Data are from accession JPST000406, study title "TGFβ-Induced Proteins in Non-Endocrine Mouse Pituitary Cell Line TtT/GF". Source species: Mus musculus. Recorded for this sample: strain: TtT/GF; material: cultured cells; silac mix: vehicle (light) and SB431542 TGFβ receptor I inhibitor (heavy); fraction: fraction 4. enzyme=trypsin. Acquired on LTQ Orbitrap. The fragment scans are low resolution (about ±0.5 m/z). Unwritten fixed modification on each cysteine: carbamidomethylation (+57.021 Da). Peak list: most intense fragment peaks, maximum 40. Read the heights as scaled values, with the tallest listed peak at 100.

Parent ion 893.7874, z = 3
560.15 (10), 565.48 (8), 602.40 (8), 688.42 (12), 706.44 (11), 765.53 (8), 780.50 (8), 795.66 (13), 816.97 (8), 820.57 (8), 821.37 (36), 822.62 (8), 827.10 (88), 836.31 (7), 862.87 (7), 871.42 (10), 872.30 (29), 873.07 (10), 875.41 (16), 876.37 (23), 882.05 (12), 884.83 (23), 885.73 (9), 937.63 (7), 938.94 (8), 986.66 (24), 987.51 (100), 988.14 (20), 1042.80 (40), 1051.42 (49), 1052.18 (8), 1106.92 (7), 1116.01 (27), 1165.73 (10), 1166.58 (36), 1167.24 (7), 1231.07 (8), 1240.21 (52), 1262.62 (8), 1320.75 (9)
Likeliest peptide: TVFTEQPTWVIDPIDGTTNFVHR[Label:13C(6)] (0.99)
Formula: C116[13C]6H181N31O37 | Calculated mass: 2678.3436 Da | Share of listed intensity explained: 62% | Bond coverage: 10 of 22 | Protein match: Inositol-1-monophosphatase (Impa1, Q924B0) | Species: Mus musculus
Assignments: {"b_6-H2O": 688.42, "b_6": 706.44, "y_14^2": 795.66, "y_21^3": 827.10, "b_15^2": 872.30, "y_8": 937.63, "y_16^2": 938.94, "y_17^2": 987.51, "y_18-H2O^2": 1042.80, "y_18^2": 1051.42, "y_19^2": 1116.01, "y_10": 1165.73, "y_20^2": 1166.58, "y_21^2": 1240.21, "y_11": 1262.62}